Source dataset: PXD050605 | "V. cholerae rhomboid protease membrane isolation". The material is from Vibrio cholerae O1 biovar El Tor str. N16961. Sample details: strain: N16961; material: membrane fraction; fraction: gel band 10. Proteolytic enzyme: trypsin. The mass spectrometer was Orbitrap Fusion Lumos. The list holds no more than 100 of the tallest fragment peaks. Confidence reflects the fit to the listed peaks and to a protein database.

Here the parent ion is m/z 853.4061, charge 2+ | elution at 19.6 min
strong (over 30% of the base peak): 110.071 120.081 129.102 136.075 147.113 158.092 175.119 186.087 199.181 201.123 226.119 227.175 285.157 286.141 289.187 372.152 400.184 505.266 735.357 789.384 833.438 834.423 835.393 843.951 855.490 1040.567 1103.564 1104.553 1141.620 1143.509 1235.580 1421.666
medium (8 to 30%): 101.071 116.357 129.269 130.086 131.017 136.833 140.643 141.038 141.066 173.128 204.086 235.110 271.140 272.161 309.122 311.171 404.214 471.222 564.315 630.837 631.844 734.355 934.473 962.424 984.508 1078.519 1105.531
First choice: NAVDAMGNVVTETN[Deamidated]AAK, probability 99%
Calculated mass: 1704.7989 Da | Mass error: -0.7 ppm | Share of listed intensity explained: 41% | Bonds covered: 11 of 16 | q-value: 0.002 | From protein: Outer membrane protein U (ompU, P0C6Q6) | Observed mass: 1704.798 Da | Order taken from the database: N1-A2, G7-V9, T11-E12
Assigned peaks: y1-H2O (129.102), y1-NH3 (130.086), y1 (147.113), a2 (158.092), b2 (186.087), y2-NH3 (201.123), internal GNV (271.140), y3-NH3 (272.161), b3 (285.157), internal AVD (286.141), y3 (289.187), b4 (400.184), y4 (404.214), b5 (471.222), y5 (505.266), y7 (735.357), y8 (834.423), y11 (1104.553), y12 (1235.580), y14 (1421.666)